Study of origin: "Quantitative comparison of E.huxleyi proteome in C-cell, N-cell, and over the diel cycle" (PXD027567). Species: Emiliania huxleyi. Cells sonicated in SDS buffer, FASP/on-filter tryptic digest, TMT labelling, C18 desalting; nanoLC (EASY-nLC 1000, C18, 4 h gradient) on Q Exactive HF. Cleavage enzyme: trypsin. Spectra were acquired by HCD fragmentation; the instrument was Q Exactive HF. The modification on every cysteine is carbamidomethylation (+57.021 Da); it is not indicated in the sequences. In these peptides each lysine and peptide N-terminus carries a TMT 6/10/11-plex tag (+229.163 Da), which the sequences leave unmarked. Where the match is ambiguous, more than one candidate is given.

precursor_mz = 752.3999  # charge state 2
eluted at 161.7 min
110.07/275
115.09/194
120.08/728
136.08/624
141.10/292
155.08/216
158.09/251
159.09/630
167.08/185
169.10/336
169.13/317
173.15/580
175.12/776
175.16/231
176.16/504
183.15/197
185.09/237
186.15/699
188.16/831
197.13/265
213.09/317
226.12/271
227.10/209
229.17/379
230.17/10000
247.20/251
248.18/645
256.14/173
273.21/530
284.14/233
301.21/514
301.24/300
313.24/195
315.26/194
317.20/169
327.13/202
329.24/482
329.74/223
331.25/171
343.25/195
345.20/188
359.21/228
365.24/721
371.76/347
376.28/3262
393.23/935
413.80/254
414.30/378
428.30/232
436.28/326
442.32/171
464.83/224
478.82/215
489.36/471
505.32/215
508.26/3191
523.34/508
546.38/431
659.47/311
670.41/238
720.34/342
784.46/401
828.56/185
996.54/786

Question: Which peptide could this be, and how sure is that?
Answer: YDPDNFFK
Confidence: near certain

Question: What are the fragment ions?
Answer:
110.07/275 n/a
115.09/194 n/a
120.08/728 immonium F
136.08/624 immonium Y
141.10/292 n/a
155.08/216 n/a
158.09/251 n/a
159.09/630 n/a
167.08/185 n/a
169.10/336 n/a
169.13/317 n/a
173.15/580 n/a
175.12/776 n/a
175.16/231 n/a
176.16/504 n/a
183.15/197 n/a
185.09/237 n/a
186.15/699 n/a
188.16/831 n/a
197.13/265 n/a
213.09/317 n/a
226.12/271 n/a
227.10/209 n/a
229.17/379 n/a
230.17/10000 tag ion
247.20/251 n/a
248.18/645 n/a
256.14/173 n/a
273.21/530 n/a
284.14/233 n/a
301.21/514 n/a
301.24/300 n/a
313.24/195 n/a
315.26/194 n/a
317.20/169 n/a
327.13/202 int PDN
329.24/482 n/a
329.74/223 n/a
331.25/171 n/a
343.25/195 n/a
345.20/188 n/a
359.21/228 n/a
365.24/721 a1
371.76/347 n/a
376.28/3262 y1
393.23/935 b1
413.80/254 n/a
414.30/378 n/a
428.30/232 n/a
436.28/326 n/a
442.32/171 n/a
464.83/224 n/a
478.82/215 n/a
489.36/471 n/a
505.32/215 n/a
508.26/3191 b2
523.34/508 y2
546.38/431 n/a
659.47/311 n/a
670.41/238 y3
720.34/342 b4
784.46/401 y4
828.56/185 n/a
996.54/786 y6

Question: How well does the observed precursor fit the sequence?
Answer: Since the calculated m/z is 752.3978, the error works out to +2.7 ppm.

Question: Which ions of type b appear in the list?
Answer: b1, b2 and b4.

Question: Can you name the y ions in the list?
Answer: y1, y2, y3, y4 and y6.

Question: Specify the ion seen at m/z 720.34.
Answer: The peak at m/z 720.34 is b4: the first 4 residues (YDPD), charge 1+.